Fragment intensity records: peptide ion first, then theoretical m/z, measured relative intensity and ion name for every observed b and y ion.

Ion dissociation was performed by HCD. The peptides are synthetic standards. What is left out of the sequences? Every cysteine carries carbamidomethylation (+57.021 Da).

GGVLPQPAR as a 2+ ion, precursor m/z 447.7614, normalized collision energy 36
Peak: 175.119 / 100 = y1
Peak: 214.119 / 280 = b3
Peak: 284.664 / 120 = y5++
Peak: 343.209 / 260 = y3
Peak: 471.267 / 60 = y4
Peak: 568.320 / 1000 = y5
Peak: 681.404 / 100 = y6

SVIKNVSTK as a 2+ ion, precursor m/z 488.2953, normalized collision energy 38
Peak: 147.113 / 1000 = y1
Peak: 187.108 / 460 = b2
Peak: 248.160 / 160 = y2
Peak: 335.193 / 280 = y3
Peak: 338.703 / 80 = y6++
Peak: 395.245 / 80 = y7++
Peak: 434.261 / 150 = y4
Peak: 542.330 / 110 = b5
Peak: 548.304 / 450 = y5
Peak: 641.398 / 40 = b6
Peak: 676.399 / 610 = y6
Peak: 789.483 / 380 = y7

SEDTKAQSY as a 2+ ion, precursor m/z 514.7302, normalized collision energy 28
Peak: 182.081 / 370 = y1
Peak: 217.082 / 720 = b2
Peak: 269.113 / 350 = y2
Peak: 332.109 / 110 = b3
Peak: 380.677 / 20 = b7++
Peak: 397.172 / 30 = y3
Peak: 424.193 / 30 = b8++
Peak: 433.157 / 70 = b4
Peak: 468.209 / 30 = y4
Peak: 561.251 / 30 = b5
Peak: 596.304 / 120 = y5
Peak: 632.289 / 70 = b6
Peak: 697.352 / 230 = y6
Peak: 760.347 / 200 = b7
Peak: 812.378 / 1000 = y7
Peak: 847.379 / 150 = b8
Peak: 941.421 / 30 = y8

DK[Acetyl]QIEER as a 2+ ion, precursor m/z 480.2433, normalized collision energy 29
Peak: 175.119 / 240 = y1
Peak: 264.145 / 10 = b4++
Peak: 286.140 / 500 = b2
Peak: 304.162 / 170 = y2
Peak: 328.666 / 60 = b5++
Peak: 414.198 / 200 = b3
Peak: 422.730 / 90 = y6++
Peak: 433.204 / 380 = y3
Peak: 527.282 / 20 = b4
Peak: 546.288 / 670 = y4
Peak: 656.325 / 220 = b5
Peak: 674.347 / 1000 = y5

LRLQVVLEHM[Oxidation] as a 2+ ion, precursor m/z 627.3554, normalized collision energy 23
Peak: 166.053 / 380 = y1
Peak: 270.192 / 70 = b2
Peak: 303.112 / 630 = y2
Peak: 432.155 / 230 = y3
Peak: 511.335 / 70 = b4
Peak: 544.832 / 1000 = b9++
Peak: 545.239 / 260 = y4
Peak: 610.404 / 160 = b5
Peak: 644.307 / 90 = y5
Peak: 709.472 / 230 = b6
Peak: 743.376 / 80 = y6
Peak: 822.556 / 410 = b7
Peak: 951.599 / 830 = b8
Peak: 984.518 / 90 = y8
Peak: 1088.657 / 210 = b9

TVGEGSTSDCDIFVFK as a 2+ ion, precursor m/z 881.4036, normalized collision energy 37
Peak: 147.113 / 400 = y1
Peak: 201.123 / 720 = b2
Peak: 258.145 / 370 = b3
Peak: 294.181 / 1000 = y2
Peak: 387.187 / 30 = b4
Peak: 393.250 / 370 = y3
Peak: 540.318 / 680 = y4
Peak: 653.402 / 250 = y5
Peak: 768.429 / 120 = y6
Peak: 928.460 / 180 = y7
Peak: 994.378 / 20 = b10
Peak: 1043.487 / 140 = y8
Peak: 1109.405 / 20 = b11
Peak: 1130.519 / 220 = y9
Peak: 1231.566 / 100 = y10
Peak: 1318.598 / 40 = y11
Peak: 1375.620 / 90 = y12
Peak: 1561.684 / 50 = y14

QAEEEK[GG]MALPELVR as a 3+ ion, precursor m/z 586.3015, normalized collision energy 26
Peak: 175.119 / 20 = y1
Peak: 200.103 / 30 = b2
Peak: 307.187 / 360 = y5++
Peak: 329.146 / 10 = b3
Peak: 363.729 / 40 = y6++
Peak: 387.271 / 30 = y3
Peak: 516.227 / 40 = b8++
Peak: 516.314 / 50 = y4
Peak: 572.769 / 40 = b9++
Peak: 585.837 / 130 = y9++
Peak: 587.231 / 30 = b5
Peak: 613.367 / 1000 = y5
Peak: 714.879 / 10 = y11++
Peak: 726.451 / 140 = y6
Peak: 779.401 / 20 = y12++
Peak: 797.488 / 140 = y7
Peak: 814.919 / 20 = y13++
Peak: 829.369 / 10 = b6
Peak: 928.528 / 50 = y8
Peak: 1031.446 / 40 = b8
Peak: 1144.530 / 30 = b9

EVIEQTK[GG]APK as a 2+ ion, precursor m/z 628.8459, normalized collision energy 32
Peak: 147.113 / 60 = y1
Peak: 229.118 / 630 = b2
Peak: 244.166 / 430 = y2
Peak: 315.203 / 250 = y3
Peak: 342.202 / 100 = b3
Peak: 393.727 / 30 = y6++
Peak: 458.248 / 40 = y7++
Peak: 471.245 / 50 = b4
Peak: 514.790 / 160 = y8++
Peak: 557.341 / 200 = y4
Peak: 658.388 / 500 = y5
Peak: 786.447 / 590 = y6
Peak: 915.489 / 1000 = y7
Peak: 1028.573 / 600 = y8

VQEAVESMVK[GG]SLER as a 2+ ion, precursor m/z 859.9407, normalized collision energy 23
Peak: 175.119 / 120 = y1
Peak: 228.134 / 340 = b2
Peak: 304.162 / 110 = y2
Peak: 357.177 / 310 = b3
Peak: 417.246 / 90 = y3
Peak: 428.214 / 430 = b4
Peak: 504.278 / 380 = y4
Peak: 527.282 / 320 = b5
Peak: 656.325 / 210 = b6
Peak: 743.357 / 60 = b7
Peak: 810.406 / 100 = y13++
Peak: 845.484 / 350 = y6
Peak: 874.398 / 150 = b8
Peak: 973.466 / 170 = b9
Peak: 976.524 / 220 = y7
Peak: 1063.556 / 670 = y8
Peak: 1192.599 / 1000 = y9
Peak: 1215.604 / 260 = b10
Peak: 1291.667 / 410 = y10
Peak: 1362.705 / 260 = y11
Peak: 1491.747 / 350 = y12